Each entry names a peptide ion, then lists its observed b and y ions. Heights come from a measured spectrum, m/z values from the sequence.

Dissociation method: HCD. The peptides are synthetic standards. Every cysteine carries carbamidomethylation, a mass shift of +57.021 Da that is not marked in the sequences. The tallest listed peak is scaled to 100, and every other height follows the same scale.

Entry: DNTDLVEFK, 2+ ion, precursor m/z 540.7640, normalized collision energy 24
147.113[17] <y1>; 230.077[83] <b2>; 294.181[59] <y2>; 331.125[18] <b3>; 375.705[1] <y6(2+)>
423.224[44] <y3>; 426.229[6] <y7(2+)>; 446.152[11] <b4>; 483.251[3] <y8(2+)>; 522.292[54] <y4>
559.236[8] <b5>; 635.376[50] <y5>; 658.304[5] <b6>; 750.403[76] <y6>; 787.347[3] <b7>
851.451[100] <y7>; 934.415[1] <b8>; 965.494[1] <y8>

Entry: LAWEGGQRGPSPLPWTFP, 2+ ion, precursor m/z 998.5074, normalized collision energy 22
116.071[3] <y1>; 263.139[14] <y2>; 364.187[4] <y3>; 500.250[4] <b4>; 557.272[3] <b5>
647.319[67] <y5>; 675.352[4] <b13(2+)>; 816.918[16] <b15(2+)>; 857.456[12] <y7>; 867.442[61] <b16(2+)>
898.453[17] <b8>; 906.447[16] <y16(2+)>; 940.976[100] <b17(2+)>; 1098.562[5] <y10>; 1139.559[16] <b11>
1349.696[66] <b13>; 1496.765[4] <y14>

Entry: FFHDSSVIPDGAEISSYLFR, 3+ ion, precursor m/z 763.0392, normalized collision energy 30
175.119[10] <y1>; 295.144[6] <b2>; 322.187[13] <y2>; 432.203[5] <b3>; 435.271[8] <y3>
547.230[7] <b4>; 598.335[11] <y4>; 634.262[6] <b5>; 637.296[6] <b12(2+)>; 677.836[65] <y12(2+)>
685.367[32] <y5>; 721.294[11] <b6>; 734.378[8] <y13(2+)>; 772.399[100] <y6>; 820.362[41] <b7>
885.483[49] <y7>; 933.446[83] <b8>; 1014.525[40] <y8>; 1142.584[22] <y10>; 1257.611[19] <y11>
1354.664[32] <y12>; 1402.627[14] <b13>

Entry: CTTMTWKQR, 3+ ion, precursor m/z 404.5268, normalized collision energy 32
175.119[48] <y1>; 216.140[7] <y3(2+)>; 262.086[12] <b2>; 303.178[71] <y2>; 309.180[13] <y4(2+)>
359.703[36] <y5(2+)>; 363.133[7] <b3>; 425.224[29] <y6(2+)>; 431.272[100] <y3>; 475.747[27] <y7(2+)>
494.174[1] <b4>; 519.231[1] <b8(2+)>; 526.271[8] <y8(2+)>; 617.352[68] <y4>; 718.399[86] <y5>
849.440[24] <y6>; 950.488[2] <y7>

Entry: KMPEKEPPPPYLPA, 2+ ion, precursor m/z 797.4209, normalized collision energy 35
187.108[100] <y2>; 260.143[6] <b2>; 300.192[7] <y3>; 469.244[2] <b8(2+)>; 486.238[1] <b4>
517.771[6] <b9(2+)>; 560.308[1] <y5>; 566.297[5] <b10(2+)>; 614.333[1] <b5>; 647.829[4] <b11(2+)>
657.361[5] <y6>; 667.853[1] <y12(2+)>; 704.371[3] <b12(2+)>; 743.376[3] <b6>; 754.413[3] <y7>
840.428[2] <b7>; 851.466[6] <y8>; 937.481[2] <b8>; 1034.534[1] <b9>; 1294.650[3] <b11>
1334.699[1] <y12>; 1407.734[6] <b12>

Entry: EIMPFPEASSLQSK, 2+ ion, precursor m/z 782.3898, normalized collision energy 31
234.145[2] <y2>; 243.134[42] <b2>; 362.203[2] <y3>; 374.174[6] <b3>; 471.227[5] <b4>
473.746[40] <y9(2+)>; 475.287[2] <y4>; 547.280[8] <y10(2+)>; 562.320[6] <y5>; 595.806[12] <y11(2+)>
649.352[7] <y6>; 661.326[13] <y12(2+)>; 720.389[16] <y7>; 849.431[7] <y8>; 946.484[100] <y9>
1093.552[12] <y10>; 1190.605[57] <y11>; 1321.646[6] <y12>

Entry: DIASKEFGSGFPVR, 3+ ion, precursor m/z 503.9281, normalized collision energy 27
175.119[2] <y1>; 186.124[4] <y3(2+)>; 229.118[18] <b2>; 259.658[2] <y4(2+)>; 274.187[1] <y2>
288.169[1] <y5(2+)>; 300.155[2] <b3>; 331.685[1] <y6(2+)>; 360.195[1] <y7(2+)>; 371.240[24] <y3>
387.187[1] <b4>; 468.227[1] <b9(2+)>; 498.251[1] <y9(2+)>; 518.309[3] <y4>; 562.298[9] <y10(2+)>
575.330[8] <y5>; 605.814[16] <y11(2+)>; 641.333[100] <y12(2+)>; 644.325[2] <b6>; 662.362[4] <y6>
697.875[1] <y13(2+)>; 719.383[9] <y7>; 791.393[1] <b7>; 848.415[1] <b8>; 866.452[9] <y8>
935.447[1] <b9>; 992.468[2] <b10>; 995.495[7] <y9>; 1123.589[1] <y10>; 1139.537[1] <b11>